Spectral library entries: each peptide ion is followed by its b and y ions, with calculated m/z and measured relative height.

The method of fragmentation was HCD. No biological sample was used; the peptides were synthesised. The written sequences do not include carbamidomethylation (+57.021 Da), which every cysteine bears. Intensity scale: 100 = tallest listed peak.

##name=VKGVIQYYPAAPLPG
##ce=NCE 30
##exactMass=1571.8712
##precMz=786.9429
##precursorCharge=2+
Peak m/z | Int. | annotation
----- | ----- | -----
173.092 | 100 | y2
228.171 | 1 | b2
285.192 | 1 | b3
286.176 | 2 | y3
383.229 | 7 | y4
454.266 | 2 | y5
476.269 | 1 | b8(2+)
497.345 | 2 | b5
524.795 | 1 | b9(2+)
525.303 | 1 | y6
560.313 | 1 | b10(2+)
595.832 | 2 | b11(2+)
622.356 | 4 | y7
625.403 | 2 | b6
644.358 | 2 | b12(2+)
785.419 | 2 | y8
788.466 | 5 | b7
951.530 | 15 | b8
1048.583 | 1 | b9
1119.620 | 4 | b10
1190.657 | 19 | b11
1287.710 | 1 | b12
1288.694 | 1 | y12
1400.794 | 12 | b13
END

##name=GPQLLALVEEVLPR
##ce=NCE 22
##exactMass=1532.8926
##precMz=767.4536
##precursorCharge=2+
Peak m/z | Int. | annotation
----- | ----- | -----
175.119 | 6 | y1
272.172 | 100 | y2
283.140 | 3 | b3
385.256 | 9 | y3
396.224 | 11 | b4
484.324 | 6 | y4
509.308 | 18 | b5
580.345 | 13 | b6
613.367 | 4 | y5
693.429 | 12 | b7
742.409 | 18 | y6
792.498 | 14 | b8
841.478 | 16 | y7
921.540 | 5 | b9
954.562 | 18 | y8
1025.599 | 29 | y9
1050.583 | 6 | b10
1138.683 | 13 | y10
1149.651 | 16 | b11
1262.735 | 43 | b12
END

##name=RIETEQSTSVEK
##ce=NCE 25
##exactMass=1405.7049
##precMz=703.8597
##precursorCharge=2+
Peak m/z | Int. | annotation
----- | ----- | -----
147.113 | 87 | y1
270.192 | 3 | b2
276.155 | 100 | y2
375.224 | 22 | y3
399.235 | 24 | b3
422.712 | 6 | b7(2+)
462.256 | 29 | y4
500.283 | 3 | b4
516.751 | 6 | b9(2+)
563.304 | 11 | y5
566.286 | 5 | b10(2+)
629.325 | 27 | b5
630.807 | 10 | b11(2+)
650.336 | 18 | y6
757.384 | 22 | b6
778.394 | 19 | y7
844.416 | 14 | b7
907.437 | 4 | y8
945.464 | 25 | b8
1008.484 | 16 | y9
1032.496 | 35 | b9
1131.564 | 92 | b10
1250.611 | 5 | y11
1260.607 | 85 | b11
END

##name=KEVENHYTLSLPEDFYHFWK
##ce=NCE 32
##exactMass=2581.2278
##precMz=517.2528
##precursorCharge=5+
Peak m/z | Int. | annotation
----- | ----- | -----
147.113 | 17 | y1
258.145 | 4 | b2
309.163 | 3 | y4(2+)
333.192 | 24 | y2
357.213 | 2 | b3
369.182 | 14 | b6(2+)
423.529 | 93 | y9(3+)
450.714 | 14 | b7(2+)
464.229 | 6 | y6(2+)
480.261 | 22 | y3
501.238 | 55 | b8(2+)
521.743 | 12 | y7(2+)
557.780 | 21 | b9(2+)
586.264 | 19 | y8(2+)
600.299 | 4 | b5
601.296 | 51 | b10(2+)
617.319 | 19 | y4
634.790 | 100 | y9(2+)
657.838 | 4 | b11(2+)
737.358 | 18 | b6
780.383 | 10 | y5
900.421 | 8 | b7
927.451 | 9 | y6
1001.469 | 4 | b8
1042.478 | 20 | y7
1171.521 | 13 | y8
END

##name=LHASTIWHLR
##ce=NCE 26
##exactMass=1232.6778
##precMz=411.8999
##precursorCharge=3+
Peak m/z | Int. | annotation
----- | ----- | -----
175.119 | 13 | y1
213.135 | 19 | y3(2+)
251.150 | 69 | b2
288.203 | 29 | y2
306.174 | 36 | y4(2+)
322.187 | 12 | b3
362.716 | 8 | y5(2+)
405.219 | 2 | b7(2+)
409.219 | 4 | b4
413.240 | 16 | y6(2+)
425.262 | 84 | y3
456.756 | 23 | y7(2+)
473.748 | 3 | b8(2+)
492.275 | 98 | y8(2+)
510.267 | 26 | b5
560.804 | 26 | y9(2+)
611.341 | 100 | y4
623.351 | 20 | b6
724.425 | 13 | y5
809.430 | 4 | b7
825.473 | 8 | y6
912.505 | 6 | y7
983.542 | 2 | y8
END

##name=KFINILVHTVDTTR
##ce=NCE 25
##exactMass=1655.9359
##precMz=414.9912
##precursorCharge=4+
Peak m/z | Int. | annotation
----- | ----- | -----
175.119 | 4 | y1
252.152 | 1 | b4(2+)
276.167 | 10 | y2
276.171 | 10 | b2
347.861 | 3 | y9(3+)
377.214 | 16 | y3
389.255 | 11 | b3
415.212 | 100 | y7(2+)
464.746 | 59 | y8(2+)
492.241 | 15 | y4
503.298 | 33 | b4
521.288 | 63 | y9(2+)
533.824 | 1 | b9(2+)
577.830 | 8 | y10(2+)
591.310 | 16 | y5
616.382 | 40 | b5
692.357 | 53 | y6
829.416 | 9 | y7
END

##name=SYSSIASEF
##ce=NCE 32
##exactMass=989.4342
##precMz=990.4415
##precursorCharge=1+
Peak m/z | Int. | annotation
----- | ----- | -----
166.086 | 5 | y1
251.103 | 100 | b2
295.129 | 5 | y2
338.135 | 27 | b3
382.161 | 5 | y3
425.167 | 14 | b4
453.198 | 3 | y4
538.251 | 5 | b5
566.282 | 1 | y5
609.288 | 3 | b6
END

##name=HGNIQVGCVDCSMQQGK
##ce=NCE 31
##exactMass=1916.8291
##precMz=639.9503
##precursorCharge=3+
Peak m/z | Int. | annotation
----- | ----- | -----
147.113 | 8 | y1
195.088 | 7 | b2
204.134 | 23 | y2
275.640 | 26 | b5(2+)
309.131 | 17 | b3
325.174 | 21 | b6(2+)
332.193 | 20 | y3
353.685 | 9 | b7(2+)
419.681 | 4 | y7(2+)
422.215 | 38 | b4
433.701 | 3 | b8(2+)
460.251 | 16 | y4
550.273 | 100 | b5
591.292 | 28 | y5
649.342 | 44 | b6
678.324 | 38 | y6
706.363 | 30 | b7
838.355 | 37 | y7
866.394 | 33 | b8
953.382 | 68 | y8
965.462 | 10 | b9
1052.450 | 23 | y9
1080.489 | 10 | b10
1212.481 | 7 | y10
1269.502 | 14 | y11
1368.570 | 3 | y12
END

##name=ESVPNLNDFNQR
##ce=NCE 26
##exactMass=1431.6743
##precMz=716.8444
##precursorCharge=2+
Peak m/z | Int. | annotation
----- | ----- | -----
175.119 | 1 | y1
217.082 | 4 | b2
303.178 | 1 | y2
316.150 | 2 | b3
397.183 | 1 | y6(2+)
413.203 | 1 | b4
417.220 | 2 | y3
453.725 | 1 | y7(2+)
510.746 | 1 | y8(2+)
527.246 | 1 | b5
559.273 | 100 | y9(2+)
564.289 | 4 | y4
608.807 | 8 | y10(2+)
640.330 | 1 | b6
652.323 | 1 | y11(2+)
679.316 | 3 | y5
754.373 | 1 | b7
793.359 | 8 | y6
869.400 | 1 | b8
906.443 | 4 | y7
1016.468 | 1 | b9
1020.486 | 3 | y8
1117.538 | 22 | y9
1216.607 | 1 | y10
1258.570 | 1 | b11
END

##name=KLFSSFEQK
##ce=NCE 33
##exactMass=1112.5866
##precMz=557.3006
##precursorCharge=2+
Peak m/z | Int. | annotation
----- | ----- | -----
147.113 | 19 | y1
242.186 | 14 | b2
275.171 | 26 | y2
389.255 | 7 | b3
404.214 | 12 | y3
476.287 | 2 | b4
551.282 | 12 | y4
563.319 | 4 | b5
638.314 | 18 | y5
710.387 | 9 | b6
725.346 | 41 | y6
839.430 | 13 | b7
872.415 | 100 | y7
967.488 | 7 | b8
985.499 | 43 | y8
END

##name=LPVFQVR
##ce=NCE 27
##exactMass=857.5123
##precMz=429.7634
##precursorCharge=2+
Peak m/z | Int. | annotation
----- | ----- | -----
175.119 | 3 | y1
211.144 | 10 | b2
274.187 | 1 | y2
310.213 | 2 | b3
324.695 | 1 | y5(2+)
373.221 | 100 | y6(2+)
402.246 | 5 | y3
549.314 | 27 | y4
648.383 | 24 | y5
745.436 | 14 | y6
END